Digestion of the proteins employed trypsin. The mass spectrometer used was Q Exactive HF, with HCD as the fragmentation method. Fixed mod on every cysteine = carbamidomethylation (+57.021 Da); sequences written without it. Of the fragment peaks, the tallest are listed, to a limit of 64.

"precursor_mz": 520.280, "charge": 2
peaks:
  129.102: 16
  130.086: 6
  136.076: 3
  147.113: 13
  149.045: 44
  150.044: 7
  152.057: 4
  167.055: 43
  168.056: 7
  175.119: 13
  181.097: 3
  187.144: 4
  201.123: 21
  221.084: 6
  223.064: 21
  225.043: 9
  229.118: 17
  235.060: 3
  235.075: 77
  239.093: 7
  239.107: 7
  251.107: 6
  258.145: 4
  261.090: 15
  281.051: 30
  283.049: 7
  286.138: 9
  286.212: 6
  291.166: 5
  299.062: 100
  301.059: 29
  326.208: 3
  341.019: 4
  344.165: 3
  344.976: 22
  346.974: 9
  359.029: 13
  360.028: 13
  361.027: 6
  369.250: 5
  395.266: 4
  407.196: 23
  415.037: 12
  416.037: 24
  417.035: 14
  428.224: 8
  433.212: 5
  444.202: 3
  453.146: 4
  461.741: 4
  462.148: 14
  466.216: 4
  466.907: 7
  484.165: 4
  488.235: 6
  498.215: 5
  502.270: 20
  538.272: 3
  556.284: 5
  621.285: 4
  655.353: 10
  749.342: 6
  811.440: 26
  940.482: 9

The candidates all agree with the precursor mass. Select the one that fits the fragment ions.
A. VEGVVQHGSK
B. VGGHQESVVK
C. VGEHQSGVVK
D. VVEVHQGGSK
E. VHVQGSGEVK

Candidate A, VEGVVQHGSK. Series b and y, matched ions: 9 for A, 2 for B, 3 for C, 3 for D and 2 for E.

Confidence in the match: almost certain, 99%
Fragment annotation: y1-H2O = 129.102, y1-NH3 = 130.086, y1 = 147.113, a2 = 201.123, b2 = 229.118, a3 = 258.145, b3 = 286.138, y3 = 291.166, y4 = 428.224, y9-H2O 2+ = 461.741, y5-H2O = 538.272, y5 = 556.284, y6 = 655.353, y8 = 811.440, y9 = 940.482